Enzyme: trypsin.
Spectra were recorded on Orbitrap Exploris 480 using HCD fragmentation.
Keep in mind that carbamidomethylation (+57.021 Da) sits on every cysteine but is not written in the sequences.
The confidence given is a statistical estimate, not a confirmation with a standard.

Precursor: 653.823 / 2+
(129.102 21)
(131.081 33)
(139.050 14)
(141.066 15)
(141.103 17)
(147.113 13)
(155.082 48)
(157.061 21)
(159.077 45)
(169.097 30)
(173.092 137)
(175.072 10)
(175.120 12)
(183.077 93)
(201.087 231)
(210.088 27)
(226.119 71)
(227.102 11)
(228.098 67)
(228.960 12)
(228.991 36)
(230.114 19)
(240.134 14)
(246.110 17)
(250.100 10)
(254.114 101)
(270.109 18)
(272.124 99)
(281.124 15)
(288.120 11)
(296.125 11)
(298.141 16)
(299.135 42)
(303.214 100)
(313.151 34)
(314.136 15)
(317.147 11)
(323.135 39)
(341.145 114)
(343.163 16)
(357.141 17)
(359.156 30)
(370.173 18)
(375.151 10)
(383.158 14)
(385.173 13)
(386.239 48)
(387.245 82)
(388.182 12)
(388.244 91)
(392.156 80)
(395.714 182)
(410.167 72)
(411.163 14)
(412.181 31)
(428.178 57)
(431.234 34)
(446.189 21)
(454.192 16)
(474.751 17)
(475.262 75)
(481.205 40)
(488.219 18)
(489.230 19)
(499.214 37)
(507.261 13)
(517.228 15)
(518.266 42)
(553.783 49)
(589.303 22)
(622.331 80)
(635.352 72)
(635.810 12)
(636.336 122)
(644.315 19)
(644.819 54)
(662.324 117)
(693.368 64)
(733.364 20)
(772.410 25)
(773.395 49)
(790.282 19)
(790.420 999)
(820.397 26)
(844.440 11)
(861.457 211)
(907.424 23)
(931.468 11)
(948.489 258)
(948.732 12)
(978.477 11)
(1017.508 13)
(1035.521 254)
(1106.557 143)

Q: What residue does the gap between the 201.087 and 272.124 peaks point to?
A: The distance between the peaks is 71.037, which fits the residue mass of alanine (A), 71.037.

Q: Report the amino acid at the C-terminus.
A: Lysine, symbol K.

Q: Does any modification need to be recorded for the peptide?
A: No modifications to list.

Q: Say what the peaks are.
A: y1 at 147.11, y2 at 303.21, y4 at 475.26, y5 at 622.33, y6 at 693.37, y7 at 790.42, y7^2 at 395.71, y8 at 861.46, y8^2 at 431.23, y9 at 948.49, y9^2 at 474.75, y10 at 1035.52, y10^2 at 518.27, y11 at 1106.56, y11^2 at 553.78, y12^2 at 589.30, b2 at 201.09, b3 at 272.12, b4 at 359.16, b5 at 446.19, b6 at 517.23, y1-H2O at 129.10, y7-H2O at 772.41, y7-NH3 at 773.40, y9-NH3 at 931.47, y10-H2O at 1017.51, b2-H2O at 183.08, b3-H2O at 254.11, b4-H2O at 341.15, b5-H2O at 428.18, b6-H2O at 499.21, a2 at 173.09, a6 at 489.23, precursor-H2O^2 at 644.82, int AS-CO at 131.08, int AS-H2O at 141.07, int AP-CO at 141.10, int SS-H2O at 157.06, int AS at 159.08, int AP at 169.10, int SS at 175.07, int ASS-H2O at 228.10, int AAS at 230.11, int APA at 240.13, int ASS at 246.11, int AASS at 317.15, int SSAP at 343.16, int PAFGDR at 644.32

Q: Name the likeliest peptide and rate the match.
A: EAASSAPAFGDRK, 99%